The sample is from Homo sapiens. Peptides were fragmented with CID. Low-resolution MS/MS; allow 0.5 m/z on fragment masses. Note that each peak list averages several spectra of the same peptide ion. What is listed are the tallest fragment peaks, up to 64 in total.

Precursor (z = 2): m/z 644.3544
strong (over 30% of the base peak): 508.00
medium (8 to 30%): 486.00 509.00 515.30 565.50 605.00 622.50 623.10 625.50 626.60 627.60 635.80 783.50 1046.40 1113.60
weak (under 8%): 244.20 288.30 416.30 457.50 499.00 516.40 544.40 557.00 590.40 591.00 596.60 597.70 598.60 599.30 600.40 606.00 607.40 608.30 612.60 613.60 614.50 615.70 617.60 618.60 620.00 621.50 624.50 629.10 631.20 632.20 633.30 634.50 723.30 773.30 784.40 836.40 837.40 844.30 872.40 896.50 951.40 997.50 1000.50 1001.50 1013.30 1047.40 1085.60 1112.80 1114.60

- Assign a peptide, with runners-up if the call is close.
  GTDTLREVQLR
Certainty: 99%

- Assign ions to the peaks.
  y2 288.30 | y3 416.30 | y8++ 508.00 | y4 515.30 | y4 isotope 516.40 | y9++ 565.50 | b7 773.30 | y6-NH3 783.50 | y6-NH3 isotope 784.40 | b8 872.40 | y7-NH3 896.50 | y8-NH3 997.50 | b9 1000.50 | b9 isotope 1001.50 | b10 1113.60 | b10 isotope 1114.60

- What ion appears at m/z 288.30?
  m/z 288.30 is identified as y2, representing the last 2 residues (LR), charge 1+.

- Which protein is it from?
  Cathepsin G (CTSG, P08311), residues 155 to 165.